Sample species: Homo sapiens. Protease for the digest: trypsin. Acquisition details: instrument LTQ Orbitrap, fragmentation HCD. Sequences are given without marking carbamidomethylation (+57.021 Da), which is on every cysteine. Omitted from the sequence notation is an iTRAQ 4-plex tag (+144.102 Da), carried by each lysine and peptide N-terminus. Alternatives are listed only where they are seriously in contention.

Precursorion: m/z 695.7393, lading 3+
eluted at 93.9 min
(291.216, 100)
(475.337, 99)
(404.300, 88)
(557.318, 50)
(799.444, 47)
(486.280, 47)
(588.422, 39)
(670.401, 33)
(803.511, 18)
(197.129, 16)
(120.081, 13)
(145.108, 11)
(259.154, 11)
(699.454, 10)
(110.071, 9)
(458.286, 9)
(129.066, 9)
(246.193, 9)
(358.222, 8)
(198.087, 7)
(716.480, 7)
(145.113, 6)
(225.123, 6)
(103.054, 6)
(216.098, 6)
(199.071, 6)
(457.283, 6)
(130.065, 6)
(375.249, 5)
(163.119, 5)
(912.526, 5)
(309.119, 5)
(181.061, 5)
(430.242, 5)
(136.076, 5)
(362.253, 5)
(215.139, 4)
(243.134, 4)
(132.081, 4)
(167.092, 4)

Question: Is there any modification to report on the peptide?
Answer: Modifications to report: none.

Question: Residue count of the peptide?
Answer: Residues: 16.

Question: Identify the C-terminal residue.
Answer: Lysine (K).

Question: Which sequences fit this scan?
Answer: NVQALEIELQSQLALK
Match confidence: 0.99
Other possibilities: n/a

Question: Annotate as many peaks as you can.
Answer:
198.09  QS-H2O internal
215.14  LE-CO internal
216.10  QS internal
225.12  LE-H2O internal
243.13  LE internal
259.15  b1
291.22  y1
358.22  b2
404.30  y2
457.28  y7-H2O(2+)
458.29  a3
475.34  y3
486.28  b3
557.32  b4
588.42  y4
670.40  b5
699.45  y5-NH3
716.48  y5
799.44  b6
803.51  y6
912.53  b7

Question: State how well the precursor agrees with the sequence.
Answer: That is an error of -5.9 ppm, since the calculated m/z is 695.7434.

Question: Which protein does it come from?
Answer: Keratin, type I cytoskeletal 10 (KRT10, P13645), residues 371 to 386.

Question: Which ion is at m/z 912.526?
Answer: m/z 912.526 is assigned as b7, that is, the first 7 residues (NVQALEI), charge 1+.

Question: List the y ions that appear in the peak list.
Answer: y1, y2, y3, y4, y5 and y6.